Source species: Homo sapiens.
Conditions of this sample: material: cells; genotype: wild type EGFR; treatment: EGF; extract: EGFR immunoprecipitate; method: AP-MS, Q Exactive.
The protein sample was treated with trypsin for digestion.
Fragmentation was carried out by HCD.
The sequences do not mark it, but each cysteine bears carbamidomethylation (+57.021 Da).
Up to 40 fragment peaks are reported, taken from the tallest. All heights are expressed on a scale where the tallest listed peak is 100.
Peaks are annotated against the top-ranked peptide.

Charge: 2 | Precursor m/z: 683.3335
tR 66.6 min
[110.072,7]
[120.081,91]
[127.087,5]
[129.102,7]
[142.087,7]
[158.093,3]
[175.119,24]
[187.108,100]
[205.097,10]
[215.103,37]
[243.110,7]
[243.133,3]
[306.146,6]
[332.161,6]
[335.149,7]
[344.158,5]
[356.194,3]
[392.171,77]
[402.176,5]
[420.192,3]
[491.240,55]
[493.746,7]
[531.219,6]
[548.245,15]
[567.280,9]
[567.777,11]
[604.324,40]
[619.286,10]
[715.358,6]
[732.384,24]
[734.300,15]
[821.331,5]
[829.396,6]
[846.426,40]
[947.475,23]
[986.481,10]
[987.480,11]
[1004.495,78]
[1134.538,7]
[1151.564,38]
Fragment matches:
y1	175.119
y2	335.149
y3	392.171
y4	491.240
y5	604.324
y6	732.384
y7	846.426
y8	947.475
y9	1004.495
y10	1151.564
b2	215.103
y1-NH3	158.093
y6-NH3	715.358
y7-NH3	829.396
y9-H2O	986.481
y9-H2O(2+)	493.746
y10-NH3	1134.538
y10-H2O(2+)	567.280
y10-NH3(2+)	567.777
b3-H2O	344.158
a2	187.108
internal FG	205.097
internal NQ	243.110
internal FGT	306.146
internal NQL	356.194
Imm-F	120.081
y9-H2O M+1	987.480
Interpretation: DVFGTNQLVGCR
Reliability: 99%
PTMs: only the fixed ones
Formula: C57H92N18O19S
Calculated mass: 1364.6507 Da
Mass error: +1.3 ppm
Species: Homo sapiens
Neutral mass: 1364.652 Da
Stretches of unproven order: D1-V2